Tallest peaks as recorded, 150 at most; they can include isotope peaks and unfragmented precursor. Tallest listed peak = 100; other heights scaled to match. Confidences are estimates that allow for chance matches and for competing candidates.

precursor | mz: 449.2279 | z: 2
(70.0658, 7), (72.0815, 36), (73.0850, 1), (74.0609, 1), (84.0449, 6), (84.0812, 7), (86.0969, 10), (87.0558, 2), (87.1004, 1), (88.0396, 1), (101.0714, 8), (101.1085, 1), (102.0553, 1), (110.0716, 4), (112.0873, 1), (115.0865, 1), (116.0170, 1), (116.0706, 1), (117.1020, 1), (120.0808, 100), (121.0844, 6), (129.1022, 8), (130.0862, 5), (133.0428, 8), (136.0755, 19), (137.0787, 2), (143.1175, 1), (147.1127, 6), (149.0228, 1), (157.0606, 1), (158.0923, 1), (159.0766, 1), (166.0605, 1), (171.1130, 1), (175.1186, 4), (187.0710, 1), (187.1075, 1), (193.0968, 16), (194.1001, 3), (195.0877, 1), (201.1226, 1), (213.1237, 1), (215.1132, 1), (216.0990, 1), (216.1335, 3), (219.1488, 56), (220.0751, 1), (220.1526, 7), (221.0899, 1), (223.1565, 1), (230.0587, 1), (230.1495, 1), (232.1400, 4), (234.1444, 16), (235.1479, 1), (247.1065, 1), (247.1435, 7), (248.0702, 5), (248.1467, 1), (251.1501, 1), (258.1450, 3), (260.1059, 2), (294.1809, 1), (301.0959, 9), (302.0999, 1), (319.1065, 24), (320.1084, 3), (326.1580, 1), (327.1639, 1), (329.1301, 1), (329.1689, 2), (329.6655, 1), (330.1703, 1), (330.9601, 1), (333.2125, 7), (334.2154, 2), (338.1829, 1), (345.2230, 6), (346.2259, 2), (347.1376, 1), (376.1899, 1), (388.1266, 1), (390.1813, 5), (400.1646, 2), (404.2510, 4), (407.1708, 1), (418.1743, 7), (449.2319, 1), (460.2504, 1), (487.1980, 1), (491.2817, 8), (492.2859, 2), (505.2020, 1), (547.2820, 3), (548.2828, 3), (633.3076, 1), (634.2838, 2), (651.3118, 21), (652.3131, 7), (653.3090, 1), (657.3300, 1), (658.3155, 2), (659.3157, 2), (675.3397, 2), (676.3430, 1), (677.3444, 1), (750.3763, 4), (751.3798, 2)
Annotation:
  147.1127 y1
  234.1444 y2
  333.2125 y3
  404.2510 y4
  491.2817 y5
  651.3118 y6
  326.1580 y6++
  750.3763 y7
  247.1435 b2
  407.1708 b3
  129.1022 y1-H2O
  130.0862 y1-NH3
  216.1335 y2-H2O
  633.3076 y6-H2O
  634.2838 y6-NH3
  219.1488 a2
  143.1175 internal AV-CO
  159.0766 internal SA
  171.1130 internal AV
  187.1075 internal VS
  220.0751 internal C[Carbamidomethyl]S-CO
  230.0587 internal C[Carbamidomethyl]S-H2O
  248.0702 internal C[Carbamidomethyl]S
  258.1450 internal SAV
  260.1059 internal VC[Carbamidomethyl]
  301.0959 internal C[Carbamidomethyl]SA-H2O
  319.1065 internal C[Carbamidomethyl]SA
  329.1301 internal VC[Carbamidomethyl]S-H2O
  347.1376 internal VC[Carbamidomethyl]S
  418.1743 internal VC[Carbamidomethyl]SA
  72.0815 V immonium
  84.0812 K-NH3 immonium
  101.1085 K immonium
  120.0808 F immonium
  133.0428 C(cam) immonium
  73.0850 V immonium isotope
  121.0844 F immonium isotope
  220.1526 a2 isotope
  235.1479 y2 isotope
  248.1467 b2 isotope
  302.0999 internal C[Carbamidomethyl]SA-H2O isotope
  320.1084 internal C[Carbamidomethyl]SA isotope
  334.2154 y3 isotope
  492.2859 y5 isotope
  652.3131 y6 isotope
  751.3798 y7 isotope
Top candidate: FVC[Carbamidomethyl]SAVSK
How sure: 0.99
Alternative assignments: nothing close
Formula: C39H64N10O12S; Theoretical neutral mass: 896.4426 Da; Precursor error: -1.5 ppm; Bonds covered: 7 of 7; Order taken from the database: none

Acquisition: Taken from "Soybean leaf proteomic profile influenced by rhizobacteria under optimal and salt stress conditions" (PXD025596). Organism of origin: Glycine max. Sample conditions: material: leaf; setting: growth chamber, vermiculite; time: 28 days after planting. Proteins were digested with trypsin. Measured on Q Exactive HF.